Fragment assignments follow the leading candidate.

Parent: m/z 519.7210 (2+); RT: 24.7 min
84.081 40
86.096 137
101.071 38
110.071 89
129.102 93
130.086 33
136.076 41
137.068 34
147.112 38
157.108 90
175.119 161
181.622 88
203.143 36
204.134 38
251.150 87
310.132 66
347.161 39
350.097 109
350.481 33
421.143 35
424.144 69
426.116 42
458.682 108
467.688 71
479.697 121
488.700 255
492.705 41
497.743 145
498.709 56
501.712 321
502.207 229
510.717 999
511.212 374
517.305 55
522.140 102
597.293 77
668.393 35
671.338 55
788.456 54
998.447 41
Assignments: -
Likeliest peptide: no reliable match
Observed mass: 1037.427 Da

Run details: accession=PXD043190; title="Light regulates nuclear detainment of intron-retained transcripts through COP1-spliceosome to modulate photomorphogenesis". Source organism: Arabidopsis thaliana. Sample conditions: genotype: DCS3 overexpression (HA tag); treatment: immunoprecipitation bait DCS3 (HA tag). Proteolysis: trypsin. Note that the data were acquired on Orbitrap Fusion with HCD fragmentation.